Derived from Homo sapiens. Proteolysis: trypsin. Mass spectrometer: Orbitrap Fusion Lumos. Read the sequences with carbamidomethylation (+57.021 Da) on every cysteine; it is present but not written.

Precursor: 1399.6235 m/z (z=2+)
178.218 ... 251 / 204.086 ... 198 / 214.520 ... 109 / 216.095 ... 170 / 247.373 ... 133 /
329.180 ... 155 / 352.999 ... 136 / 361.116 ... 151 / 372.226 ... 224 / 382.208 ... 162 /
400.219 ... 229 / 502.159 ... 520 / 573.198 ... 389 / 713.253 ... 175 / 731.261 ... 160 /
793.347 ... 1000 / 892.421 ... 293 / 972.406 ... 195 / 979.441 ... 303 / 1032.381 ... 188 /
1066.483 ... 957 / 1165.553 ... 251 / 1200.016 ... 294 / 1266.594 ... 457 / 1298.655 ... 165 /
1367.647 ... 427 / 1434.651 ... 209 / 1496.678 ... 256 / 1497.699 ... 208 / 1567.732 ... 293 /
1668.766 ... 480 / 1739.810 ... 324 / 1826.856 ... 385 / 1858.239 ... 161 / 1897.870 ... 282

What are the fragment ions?
m/z 793.347: y8
m/z 892.421: y9 +V
m/z 979.441: y10 +S
m/z 1066.483: y11 +S
m/z 1165.553: y12 +V
m/z 1266.594: y13 +T
m/z 1367.647: y14 +T
m/z 1496.678: y15 +E
m/z 1567.732: y16 +A
m/z 1668.766: y17 +T
m/z 1739.810: y18 +A
m/z 1826.856: y19 +S
m/z 1897.870: y20 +A
m/z 1200.016: y24++
m/z 216.095: b3 +SAG
m/z 329.180: b4 +L
m/z 400.219: b5 +A
m/z 972.406: b10
m/z 382.208: b5-H2O
m/z 361.116: CEA internal
m/z 502.159: PDCE internal
m/z 573.198: PDCEA internal

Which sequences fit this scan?
1) SAGLAPDCEASATAETTVSSVGTCEAAGK, 99%

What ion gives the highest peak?
The signal at m/z 793.347 is annotated y8: the last 8 residues (GTCEAAGK), charge 1+.

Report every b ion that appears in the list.
b3, b4, b5 and b10.

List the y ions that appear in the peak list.
y8, y9, y10, y11, y12, y13, y14, y15, y16, y17, y18, y19, y20 and y24.

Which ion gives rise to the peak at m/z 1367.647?
At m/z 1367.647 the ion is y14, which denotes the last 14 residues (TTVSSVGTCEAAGK), charge 1+.